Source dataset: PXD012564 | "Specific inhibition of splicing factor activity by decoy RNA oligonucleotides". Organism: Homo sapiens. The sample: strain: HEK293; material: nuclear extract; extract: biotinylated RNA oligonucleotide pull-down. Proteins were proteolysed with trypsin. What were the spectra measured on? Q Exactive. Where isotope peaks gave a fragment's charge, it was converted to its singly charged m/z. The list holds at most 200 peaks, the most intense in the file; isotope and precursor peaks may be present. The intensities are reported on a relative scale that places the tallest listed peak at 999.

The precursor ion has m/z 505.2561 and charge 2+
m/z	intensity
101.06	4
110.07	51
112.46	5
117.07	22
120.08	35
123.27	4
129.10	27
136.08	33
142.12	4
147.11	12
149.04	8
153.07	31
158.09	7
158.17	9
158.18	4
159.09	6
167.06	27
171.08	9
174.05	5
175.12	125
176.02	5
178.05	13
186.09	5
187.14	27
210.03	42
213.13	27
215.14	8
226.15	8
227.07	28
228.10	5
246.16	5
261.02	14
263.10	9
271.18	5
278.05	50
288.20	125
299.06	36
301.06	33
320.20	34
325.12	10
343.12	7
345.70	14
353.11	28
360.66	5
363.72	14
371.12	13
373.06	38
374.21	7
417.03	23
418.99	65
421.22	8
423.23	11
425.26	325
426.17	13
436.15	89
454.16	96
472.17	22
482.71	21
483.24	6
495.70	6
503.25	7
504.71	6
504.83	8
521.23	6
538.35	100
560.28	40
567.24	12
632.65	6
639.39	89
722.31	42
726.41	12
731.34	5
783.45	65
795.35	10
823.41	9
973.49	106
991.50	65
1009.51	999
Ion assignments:
| m/z | ion |
|---|---|
| 110.07 | imm(H) |
| 158.09 | y1-NH3 |
| 175.12 | y1 |
| 227.07 | b2 |
| 271.18 | y2-NH3 |
| 288.20 | y2 |
| 320.20 | y5++ |
| 343.12 | a4 |
| 353.11 | b4-H2O |
| 363.72 | y6++ |
| 371.12 | b4 |
| 425.26 | y3 |
| 454.16 | b5-H2O |
| 472.17 | b5 |
| 538.35 | y4 |
| 567.24 | b6-H2O |
| 639.39 | y5 |
| 722.31 | b7 |
| 783.45 | y7 |
| 1009.51 | prec |
Shortlist:
1. (-17.03)-QDGSTIHIR (99%)
Mods: cyclisation to pyroglutamate on the N-terminus
Molecular formula: C42H68N14O15
Theoretical neutral mass: 1008.4989 Da
Precursor error: -1.2 ppm
Explained intensity: 66%
Bond coverage: 7 of 8
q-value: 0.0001
Protein's organism: Homo sapiens
Neutral mass: 1008.498 Da